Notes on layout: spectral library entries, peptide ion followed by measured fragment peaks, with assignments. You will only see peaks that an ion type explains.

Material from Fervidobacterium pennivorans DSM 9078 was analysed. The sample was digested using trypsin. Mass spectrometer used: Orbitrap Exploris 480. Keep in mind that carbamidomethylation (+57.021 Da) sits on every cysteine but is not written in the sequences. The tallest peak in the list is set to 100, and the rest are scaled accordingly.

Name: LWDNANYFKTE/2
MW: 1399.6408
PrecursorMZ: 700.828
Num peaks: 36
120.081 29 F immonium
136.076 26 Y immonium
148.060 26 y1
159.091 81 W immonium
186.087 13 internal NA
230.076 14 internal DN
230.150 7 internal KT
231.098 11 y2-18
249.108 54 y2
272.175 100 a2
276.170 46 internal FK
278.114 13 internal NY
300.129 7 internal NAN
300.170 47 b2
301.112 14 internal DNA
302.113 19 internal WD
349.151 12 internal ANY
377.202 60 y3
415.154 13 internal DNAN
425.182 12 internal NYF
439.232 7 internal YFK
463.194 9 internal NANY
487.191 7 internal WDNA
506.258 8 y4-18
524.269 33 y4
600.278 11 b5
687.335 20 y5
697.297 12 b6-17
801.377 15 y6
872.415 12 y7
986.456 21 y8
1083.471 8 y9-18
1084.459 15 y9-17
1101.480 61 y9
1287.553 11 y10
1288.560 11 y10 M+1
Confidence in the match: 0.99